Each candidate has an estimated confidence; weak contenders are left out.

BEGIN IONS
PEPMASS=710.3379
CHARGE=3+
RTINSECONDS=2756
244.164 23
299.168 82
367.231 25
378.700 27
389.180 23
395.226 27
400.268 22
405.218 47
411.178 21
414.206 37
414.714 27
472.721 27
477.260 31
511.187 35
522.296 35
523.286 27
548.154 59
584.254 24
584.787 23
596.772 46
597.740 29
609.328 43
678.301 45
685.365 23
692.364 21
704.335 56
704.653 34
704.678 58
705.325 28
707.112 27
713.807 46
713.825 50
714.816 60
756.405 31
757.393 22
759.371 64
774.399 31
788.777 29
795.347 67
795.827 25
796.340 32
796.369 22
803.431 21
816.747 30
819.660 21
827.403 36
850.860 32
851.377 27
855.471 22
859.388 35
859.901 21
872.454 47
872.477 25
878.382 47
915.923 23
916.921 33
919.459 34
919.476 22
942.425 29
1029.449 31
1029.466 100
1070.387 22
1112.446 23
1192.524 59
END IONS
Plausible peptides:
#1 QGIIQYAYYSDSMHDIPK | secure, 99%
PTMs: none | Explained intensity: 46% | Protein match: Alkyl hydroperoxide reductase subunit C/ Thiol specific antioxidant domain-containing protein (NEF87_000911, A0ABY6HQ03) | Organism: Candidatus Lokiarchaeum | Neutral mass: 2127.992 Da
Fragment matches:
244.164 → y2
299.168 → b3
395.226 → b4-NH3
414.206 → y7++
522.296 → b5-H2O
523.286 → b5-NH3
596.772 → y10++
609.328 → y5
678.301 → y11++
685.365 → b6-H2O
704.335 → p-H2O+++
704.653 → p-NH3+++
713.825 → y12++
756.405 → b7-H2O
757.393 → b7-NH3
795.347 → y13++
827.403 → y7
850.860 → y14-NH3++
859.388 → y14++
878.382 → b15-NH3++
915.923 → y15++
919.459 → b8-H2O
942.425 → y8
1029.466 → y9
1192.524 → y10

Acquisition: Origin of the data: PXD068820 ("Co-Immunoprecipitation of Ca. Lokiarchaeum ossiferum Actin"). Sample from Candidatus Lokiarchaeum ossiferum. Experimental condition: material: formaldehyde-crosslinked cell lysate; treatment: anti-Lokiactin antibody pull-down; extract: immunoprecipitation, on-bead digest. The proteins were cleaved with trypsin. Spectra from timsTOF HT.